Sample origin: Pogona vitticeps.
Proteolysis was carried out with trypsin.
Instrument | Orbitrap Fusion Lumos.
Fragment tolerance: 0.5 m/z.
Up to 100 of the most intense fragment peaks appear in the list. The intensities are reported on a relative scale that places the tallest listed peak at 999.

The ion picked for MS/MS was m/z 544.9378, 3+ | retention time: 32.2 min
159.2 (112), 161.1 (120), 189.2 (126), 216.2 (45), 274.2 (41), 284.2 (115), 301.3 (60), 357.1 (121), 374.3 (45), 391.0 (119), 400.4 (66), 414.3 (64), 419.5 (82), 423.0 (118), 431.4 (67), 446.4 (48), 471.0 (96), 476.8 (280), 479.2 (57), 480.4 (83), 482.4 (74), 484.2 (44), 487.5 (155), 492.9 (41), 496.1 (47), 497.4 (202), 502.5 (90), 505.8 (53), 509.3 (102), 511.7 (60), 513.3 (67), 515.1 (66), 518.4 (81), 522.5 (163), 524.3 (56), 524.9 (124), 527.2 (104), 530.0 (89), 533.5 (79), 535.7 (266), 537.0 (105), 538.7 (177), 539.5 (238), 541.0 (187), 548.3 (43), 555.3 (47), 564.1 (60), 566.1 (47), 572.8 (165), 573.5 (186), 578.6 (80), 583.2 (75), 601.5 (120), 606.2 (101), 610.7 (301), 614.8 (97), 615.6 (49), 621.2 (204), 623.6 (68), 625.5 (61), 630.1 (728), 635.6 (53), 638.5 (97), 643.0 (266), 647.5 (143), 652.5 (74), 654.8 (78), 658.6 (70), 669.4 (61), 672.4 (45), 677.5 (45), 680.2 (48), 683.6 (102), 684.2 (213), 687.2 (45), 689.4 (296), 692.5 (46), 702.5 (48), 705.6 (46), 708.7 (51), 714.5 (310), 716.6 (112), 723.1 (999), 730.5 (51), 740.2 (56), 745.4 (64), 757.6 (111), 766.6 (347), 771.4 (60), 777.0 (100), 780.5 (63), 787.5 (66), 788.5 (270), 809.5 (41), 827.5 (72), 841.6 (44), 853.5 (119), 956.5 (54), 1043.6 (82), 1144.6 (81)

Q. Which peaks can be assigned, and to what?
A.
* 400.4 = y3 +RPK
* 497.4 = y4 +P
* 625.5 = y5 +K
* 827.5 = y7 +DS
* 956.5 = y8 +E
* 1043.6 = y9 +S
* 522.5 = y9++
* 1144.6 = y10 +T
* 572.8 = y10++
* 630.1 = y11++ +N
* 723.1 = y12++ +W
* 766.6 = y13++ +S
* 189.2 = b2 +TS
* 677.5 = b6
* 480.4 = y4-NH3
* 161.1 = a2
* 357.1 = b3-H2O or y6++
* 159.2 = imm(W)

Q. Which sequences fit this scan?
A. TSWNTSEDSKPRPK (confidence 99%)